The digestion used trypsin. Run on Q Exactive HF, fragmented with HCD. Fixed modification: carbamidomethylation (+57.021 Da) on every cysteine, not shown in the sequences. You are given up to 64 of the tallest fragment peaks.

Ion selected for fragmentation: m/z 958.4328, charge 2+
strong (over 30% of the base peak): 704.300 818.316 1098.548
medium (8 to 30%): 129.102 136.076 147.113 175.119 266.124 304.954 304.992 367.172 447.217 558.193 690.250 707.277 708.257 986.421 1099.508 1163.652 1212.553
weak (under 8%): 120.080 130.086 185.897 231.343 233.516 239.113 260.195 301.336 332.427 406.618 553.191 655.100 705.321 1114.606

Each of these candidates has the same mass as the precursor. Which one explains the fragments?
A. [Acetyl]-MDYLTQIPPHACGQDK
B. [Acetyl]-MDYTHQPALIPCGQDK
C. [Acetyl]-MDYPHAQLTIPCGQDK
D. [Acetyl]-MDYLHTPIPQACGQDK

Which one? B, [Acetyl]-MDYTHQPALIPCGQDK.

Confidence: confident
Annotation: y1 = 147.113; y4 = 447.217; y6 = 704.300; y10 = 1098.548; b4 = 553.191; b5 = 690.250; b6 = 818.316; b8 = 986.421; b9 = 1099.508; b10 = 1212.553; y1-H2O = 129.102; y1-NH3 = 130.086; int(TH) = 239.113; int(HQ) = 266.124; int(THQ) = 367.172; int(PCGQD) = 558.193; imm. Y = 136.076